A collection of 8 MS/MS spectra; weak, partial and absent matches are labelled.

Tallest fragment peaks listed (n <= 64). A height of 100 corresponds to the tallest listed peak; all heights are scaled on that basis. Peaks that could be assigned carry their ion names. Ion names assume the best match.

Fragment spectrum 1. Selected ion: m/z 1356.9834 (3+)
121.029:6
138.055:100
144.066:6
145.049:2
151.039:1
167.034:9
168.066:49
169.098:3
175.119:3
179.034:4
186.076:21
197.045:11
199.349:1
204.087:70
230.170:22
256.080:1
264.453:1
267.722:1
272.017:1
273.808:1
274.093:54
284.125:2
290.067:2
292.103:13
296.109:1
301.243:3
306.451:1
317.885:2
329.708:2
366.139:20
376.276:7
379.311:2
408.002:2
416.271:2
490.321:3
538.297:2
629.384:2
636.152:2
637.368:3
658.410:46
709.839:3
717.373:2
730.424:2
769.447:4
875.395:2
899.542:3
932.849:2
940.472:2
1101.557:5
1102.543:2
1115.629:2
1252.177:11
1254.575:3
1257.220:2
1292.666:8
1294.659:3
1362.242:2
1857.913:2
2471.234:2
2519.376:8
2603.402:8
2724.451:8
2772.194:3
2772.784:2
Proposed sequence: no confident match
Neutral mass: 4067.928 Da

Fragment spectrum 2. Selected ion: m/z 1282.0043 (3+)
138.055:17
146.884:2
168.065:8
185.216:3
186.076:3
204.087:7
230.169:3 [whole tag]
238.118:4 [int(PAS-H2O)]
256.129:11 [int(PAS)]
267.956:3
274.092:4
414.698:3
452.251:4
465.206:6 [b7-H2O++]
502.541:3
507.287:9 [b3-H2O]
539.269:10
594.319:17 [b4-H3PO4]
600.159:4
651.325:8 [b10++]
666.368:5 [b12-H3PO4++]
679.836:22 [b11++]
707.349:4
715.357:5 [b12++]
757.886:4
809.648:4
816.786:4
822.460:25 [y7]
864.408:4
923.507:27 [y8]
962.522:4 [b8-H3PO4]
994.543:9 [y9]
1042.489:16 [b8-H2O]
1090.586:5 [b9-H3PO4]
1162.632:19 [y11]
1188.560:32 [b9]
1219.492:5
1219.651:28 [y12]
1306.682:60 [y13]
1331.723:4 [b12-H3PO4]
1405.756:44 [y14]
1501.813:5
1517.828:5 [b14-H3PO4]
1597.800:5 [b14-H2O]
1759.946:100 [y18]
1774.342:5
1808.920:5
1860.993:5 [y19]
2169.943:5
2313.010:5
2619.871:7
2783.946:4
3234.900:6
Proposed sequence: [+229.1629]-AHSS[+79.9663]PASLQLGAVSPGTLTPTGVVSGPAATPTAQHLR
Confidence: 0.55
Runners-up: [+229.1629]-AHS[+79.9663]SPASLQLGAVSPGTLTPTGVVSGPAATPTAQHLR, 0.30; another sequence or form, 0.15
Protein match: Transcriptional coactivator YAP1 (YAP1, P46937); Neutral mass: 3842.991 Da

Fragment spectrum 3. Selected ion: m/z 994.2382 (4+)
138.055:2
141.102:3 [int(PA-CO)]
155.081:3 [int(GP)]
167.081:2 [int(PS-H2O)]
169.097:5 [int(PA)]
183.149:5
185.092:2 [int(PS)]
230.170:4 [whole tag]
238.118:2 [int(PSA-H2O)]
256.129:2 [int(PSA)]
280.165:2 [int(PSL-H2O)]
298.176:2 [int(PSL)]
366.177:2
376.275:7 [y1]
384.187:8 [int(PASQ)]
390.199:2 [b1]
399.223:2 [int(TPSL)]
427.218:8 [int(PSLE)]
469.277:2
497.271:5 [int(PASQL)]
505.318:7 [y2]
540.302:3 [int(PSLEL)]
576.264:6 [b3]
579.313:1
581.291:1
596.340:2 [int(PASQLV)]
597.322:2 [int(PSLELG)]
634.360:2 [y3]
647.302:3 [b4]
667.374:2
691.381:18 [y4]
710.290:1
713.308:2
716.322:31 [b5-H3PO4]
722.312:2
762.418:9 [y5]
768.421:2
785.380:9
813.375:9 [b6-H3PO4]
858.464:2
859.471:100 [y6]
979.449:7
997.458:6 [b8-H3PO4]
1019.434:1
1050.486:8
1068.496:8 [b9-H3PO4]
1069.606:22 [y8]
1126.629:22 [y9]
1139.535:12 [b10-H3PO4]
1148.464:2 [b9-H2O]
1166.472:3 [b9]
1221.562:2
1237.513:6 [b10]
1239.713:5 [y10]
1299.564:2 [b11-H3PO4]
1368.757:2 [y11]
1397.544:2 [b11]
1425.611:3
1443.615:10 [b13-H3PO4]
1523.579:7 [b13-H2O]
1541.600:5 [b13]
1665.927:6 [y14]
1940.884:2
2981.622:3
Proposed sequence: [+229.1629]-C[+57.0215]GEAS[+79.9663]PPSAAC[+57.0215]GSPASQLVATPSLELGPIPAGEEK[+229.1629]
Confidence: 0.98
PTMs: a TMT 6/10/11-plex tag on the N-terminus, carbamidomethylation on C1, phosphorylation on S5, carbamidomethylation on C11 and a TMT 6/10/11-plex tag on K35; Molecular formula: C161[13C]8H276N41[15N]2O60PS2; Protein match: Microtubule-associated protein 1S (MAP1S, Q66K74); Neutral mass: 3972.924 Da

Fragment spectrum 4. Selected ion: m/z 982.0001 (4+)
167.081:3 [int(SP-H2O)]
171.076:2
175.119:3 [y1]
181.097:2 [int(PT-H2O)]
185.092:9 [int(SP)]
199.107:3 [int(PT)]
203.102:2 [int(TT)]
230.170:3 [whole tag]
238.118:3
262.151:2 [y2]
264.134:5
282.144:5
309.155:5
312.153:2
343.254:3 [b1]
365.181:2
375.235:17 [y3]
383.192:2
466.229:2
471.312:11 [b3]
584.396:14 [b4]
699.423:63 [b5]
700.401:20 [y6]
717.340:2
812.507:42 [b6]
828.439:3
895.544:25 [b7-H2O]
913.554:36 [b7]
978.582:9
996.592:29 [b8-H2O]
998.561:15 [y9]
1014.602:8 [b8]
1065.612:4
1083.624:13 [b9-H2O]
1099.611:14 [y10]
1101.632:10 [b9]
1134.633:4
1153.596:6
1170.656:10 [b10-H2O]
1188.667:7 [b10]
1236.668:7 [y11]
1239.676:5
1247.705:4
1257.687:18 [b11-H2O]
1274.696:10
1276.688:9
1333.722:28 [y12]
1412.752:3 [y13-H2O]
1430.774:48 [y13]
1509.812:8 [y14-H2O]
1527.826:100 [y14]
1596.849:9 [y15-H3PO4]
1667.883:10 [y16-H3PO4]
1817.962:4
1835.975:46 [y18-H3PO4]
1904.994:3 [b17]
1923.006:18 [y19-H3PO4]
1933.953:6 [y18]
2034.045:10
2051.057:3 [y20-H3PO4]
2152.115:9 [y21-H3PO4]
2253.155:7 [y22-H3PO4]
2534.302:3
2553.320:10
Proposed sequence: [+229.1629]-IGALDLTTSSSPTTTTQSPAAS[+79.9663]PPPHTGQIPLDLSR
Confidence: 0.99
PTMs: a TMT 6/10/11-plex tag on the N-terminus and phosphorylation on S22; Molecular formula: C163[13C]4H276N44[15N]O61P; Protein match: Ras-specific guanine nucleotide-releasing factor 2 (RASGRF2, O14827); Neutral mass: 3923.971 Da

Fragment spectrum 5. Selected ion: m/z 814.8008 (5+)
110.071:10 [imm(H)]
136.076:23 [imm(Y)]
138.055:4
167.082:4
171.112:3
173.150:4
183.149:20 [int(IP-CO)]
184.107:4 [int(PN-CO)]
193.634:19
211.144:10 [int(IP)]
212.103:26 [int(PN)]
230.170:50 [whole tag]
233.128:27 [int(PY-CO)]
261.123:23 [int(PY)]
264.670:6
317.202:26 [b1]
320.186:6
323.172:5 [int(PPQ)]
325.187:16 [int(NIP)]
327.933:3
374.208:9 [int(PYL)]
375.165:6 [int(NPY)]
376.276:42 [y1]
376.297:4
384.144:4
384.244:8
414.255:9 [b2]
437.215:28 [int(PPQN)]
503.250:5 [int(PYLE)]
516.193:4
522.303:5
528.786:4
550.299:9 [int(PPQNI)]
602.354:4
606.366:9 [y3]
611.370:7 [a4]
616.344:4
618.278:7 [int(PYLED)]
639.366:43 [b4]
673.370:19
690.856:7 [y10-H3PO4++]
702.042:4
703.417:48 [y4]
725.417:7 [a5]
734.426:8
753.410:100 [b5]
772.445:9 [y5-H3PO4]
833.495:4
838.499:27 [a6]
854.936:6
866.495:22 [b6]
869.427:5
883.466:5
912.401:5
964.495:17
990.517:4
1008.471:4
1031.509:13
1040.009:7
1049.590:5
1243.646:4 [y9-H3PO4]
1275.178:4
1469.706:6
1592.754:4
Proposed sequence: [+229.1629]-SPPQNIPNPYLEDTVPINVC[+57.0215]GGHSQQQS[+79.9663]PTEK[+229.1629]
Confidence: 0.90
PTMs: a TMT 6/10/11-plex tag on the N-terminus, carbamidomethylation on C20, phosphorylation on S28 and a TMT 6/10/11-plex tag on K32; Molecular formula: C167[13C]8H276N45[15N]2O60PS; Protein match: Junctional cadherin 5-associated protein (JCAD, Q9P266); Neutral mass: 4068.968 Da

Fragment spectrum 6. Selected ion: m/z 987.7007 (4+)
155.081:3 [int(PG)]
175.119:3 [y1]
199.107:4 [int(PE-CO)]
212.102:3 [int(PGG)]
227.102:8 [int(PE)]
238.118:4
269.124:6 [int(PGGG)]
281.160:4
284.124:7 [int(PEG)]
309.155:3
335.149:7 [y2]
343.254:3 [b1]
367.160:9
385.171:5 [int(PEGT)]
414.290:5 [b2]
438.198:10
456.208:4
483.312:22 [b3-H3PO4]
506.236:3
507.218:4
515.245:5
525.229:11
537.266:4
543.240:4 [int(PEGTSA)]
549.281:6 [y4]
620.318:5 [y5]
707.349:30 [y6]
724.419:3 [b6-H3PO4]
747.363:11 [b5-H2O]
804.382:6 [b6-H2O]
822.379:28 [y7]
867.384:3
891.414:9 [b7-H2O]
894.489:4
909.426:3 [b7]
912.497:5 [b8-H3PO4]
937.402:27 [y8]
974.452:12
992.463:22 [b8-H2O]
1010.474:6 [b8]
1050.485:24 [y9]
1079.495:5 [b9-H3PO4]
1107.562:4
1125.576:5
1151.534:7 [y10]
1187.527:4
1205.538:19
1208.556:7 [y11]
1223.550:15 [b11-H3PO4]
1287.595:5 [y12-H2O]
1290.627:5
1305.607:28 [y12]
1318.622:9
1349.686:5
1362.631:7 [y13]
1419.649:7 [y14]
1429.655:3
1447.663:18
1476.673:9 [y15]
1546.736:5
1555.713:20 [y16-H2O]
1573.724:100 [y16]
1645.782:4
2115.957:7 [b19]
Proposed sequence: [+229.1629]-LAS[+79.9663]PSGSTS[+79.9663]SGLEVVAPEGTSAPGGGPGTLDDSATIC[+57.0215]R
Confidence: 0.65
Runners-up: [+229.1629]-LAS[+79.9663]PSGSTSS[+79.9663]GLEVVAPEGTSAPGGGPGTLDDSATIC[+57.0215]R, 0.30
Protein match: Transcription intermediary factor 1-beta (TRIM28, Q13263); Neutral mass: 3946.774 Da

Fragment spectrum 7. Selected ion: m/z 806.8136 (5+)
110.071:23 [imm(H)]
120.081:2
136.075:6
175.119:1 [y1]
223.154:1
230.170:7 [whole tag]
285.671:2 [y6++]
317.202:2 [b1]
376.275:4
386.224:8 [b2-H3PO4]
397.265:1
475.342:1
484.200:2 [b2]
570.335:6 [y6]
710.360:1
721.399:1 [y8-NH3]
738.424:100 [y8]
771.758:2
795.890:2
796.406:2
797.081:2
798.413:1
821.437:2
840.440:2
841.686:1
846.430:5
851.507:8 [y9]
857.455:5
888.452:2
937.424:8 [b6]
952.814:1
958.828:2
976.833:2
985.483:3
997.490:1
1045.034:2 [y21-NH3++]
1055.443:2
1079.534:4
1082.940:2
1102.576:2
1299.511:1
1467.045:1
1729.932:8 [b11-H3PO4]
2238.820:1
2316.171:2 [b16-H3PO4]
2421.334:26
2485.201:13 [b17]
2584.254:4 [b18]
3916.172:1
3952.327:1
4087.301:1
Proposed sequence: [+229.1629]-SS[+79.9663]PQLDPLRK[+229.1629]S[+79.9663]PTMEQAVQTASAHLPAPAAVGR
Confidence: 0.85
Runners-up: another sequence or form, 0.15
PTMs: a TMT 6/10/11-plex tag on the N-terminus, phosphorylation on S2, a TMT 6/10/11-plex tag on K10 and phosphorylation on S11; Molecular formula: C162[13C]8H285N47[15N]2O57P2S; Protein match: Protein LSM14 homolog A (LSM14A, Q8ND56); Neutral mass: 4029.032 Da

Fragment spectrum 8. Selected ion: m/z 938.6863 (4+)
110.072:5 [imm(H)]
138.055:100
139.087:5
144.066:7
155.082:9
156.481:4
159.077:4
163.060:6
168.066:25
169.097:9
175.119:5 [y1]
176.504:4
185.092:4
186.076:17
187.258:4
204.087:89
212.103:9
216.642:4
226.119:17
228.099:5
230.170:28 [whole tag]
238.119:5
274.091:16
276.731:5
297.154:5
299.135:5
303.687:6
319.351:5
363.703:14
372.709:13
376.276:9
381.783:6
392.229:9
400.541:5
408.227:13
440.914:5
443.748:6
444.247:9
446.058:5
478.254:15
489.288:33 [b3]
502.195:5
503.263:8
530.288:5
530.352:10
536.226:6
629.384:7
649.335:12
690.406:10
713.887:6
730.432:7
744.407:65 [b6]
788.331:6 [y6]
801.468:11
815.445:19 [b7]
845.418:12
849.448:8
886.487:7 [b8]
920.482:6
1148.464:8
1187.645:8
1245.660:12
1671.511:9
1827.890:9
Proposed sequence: [+229.1629]-STAPSAAAS[+79.9663]ASASAAASSPAGGGAEALELLEHC[+57.0215]GVC[+57.0215]R
Confidence: 0.25
Runners-up: [+229.1629]-STAPSAAASASASAAASS[+79.9663]PAGGGAEALELLEHC[+57.0215]GVC[+57.0215]R, 0.15; [+229.1629]-STAPSAAASAS[+79.9663]ASAAASSPAGGGAEALELLEHC[+57.0215]GVC[+57.0215]R, 0.05; [+229.1629]-STAPSAAASASAS[+79.9663]AAASSPAGGGAEALELLEHC[+57.0215]GVC[+57.0215]R, 0.05; another sequence or form, 0.50
Neutral mass: 3750.716 Da

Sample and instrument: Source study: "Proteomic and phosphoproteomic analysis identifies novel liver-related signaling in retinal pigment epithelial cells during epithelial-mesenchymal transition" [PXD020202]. Taxonomy: Homo sapiens. The study examines early signaling and protein abundance changes during epithelial-mesenchymal transition of human induced pluripotent stem cell-derived retinal pigment epithelium monolayers. EMT was induced by enzymatic dissociation or by co-treatment with TGF-beta and TNF-alpha, and the proteome and phosphoproteome were measured at 1 hour and 12 hours. Ten samples were multiplexed with TMT 10-plex. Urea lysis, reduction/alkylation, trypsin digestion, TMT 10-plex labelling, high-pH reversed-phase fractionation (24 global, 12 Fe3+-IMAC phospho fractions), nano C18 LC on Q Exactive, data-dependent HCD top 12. The protease used was trypsin. Analysis was carried out on Q Exactive. Multiply charged fragments may be listed at their singly charged m/z, since the data were charge-deconvoluted.